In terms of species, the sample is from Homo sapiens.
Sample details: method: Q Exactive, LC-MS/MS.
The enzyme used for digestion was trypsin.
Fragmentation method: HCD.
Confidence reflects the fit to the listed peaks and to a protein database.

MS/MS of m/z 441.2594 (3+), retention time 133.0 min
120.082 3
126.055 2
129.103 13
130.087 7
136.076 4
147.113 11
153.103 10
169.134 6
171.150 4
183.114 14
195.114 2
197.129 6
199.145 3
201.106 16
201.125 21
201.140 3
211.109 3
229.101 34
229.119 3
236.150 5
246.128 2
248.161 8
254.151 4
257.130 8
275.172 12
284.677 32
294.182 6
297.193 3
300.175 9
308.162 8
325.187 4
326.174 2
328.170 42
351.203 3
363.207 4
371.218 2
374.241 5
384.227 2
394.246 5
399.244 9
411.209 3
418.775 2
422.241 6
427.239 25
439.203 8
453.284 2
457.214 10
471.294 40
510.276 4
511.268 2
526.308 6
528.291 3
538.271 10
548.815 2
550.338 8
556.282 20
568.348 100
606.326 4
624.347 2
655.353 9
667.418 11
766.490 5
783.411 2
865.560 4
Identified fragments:
147.113  y1
275.172  y3
374.241  y4
471.294  y5
236.150  y5^2
568.348  y6
284.677  y6^2
667.418  y7
766.490  y8
865.560  y9
229.119  b2
326.174  b3
457.214  b4
556.282  b5
655.353  b6
129.103  y1-H2O
130.087  y1-NH3
211.109  b2-H2O
308.162  b3-H2O
439.203  b4-H2O
538.271  b5-H2O
201.125  a2
528.291  a5
169.134  int. VP-CO
171.150  int. VV-CO
195.114  int. PP
197.129  int. VP
199.145  int. VV
201.106  int. PM-CO
229.101  int. PM
254.151  int. PVG
294.182  int. VPP
325.187  int. PVGA
328.170  int. VPM
351.203  int. PPVG
422.241  int. PPVGA
427.239  int. VPMV
526.308  int. PMVVV
Rank 1: EVPMVVVPPVGAK, probability 0.99
Elemental formula: C61H104N14O16S; Error: +6.7 ppm; Intensity explained: 81%; Backbone bonds with an ion: 10 of 12; Protein match: Ribosome-binding protein 1 (RRBP1, Q9P2E9); Position in protein: 176-188; Organism: Homo sapiens; Precursor neutral mass: 1320.756 Da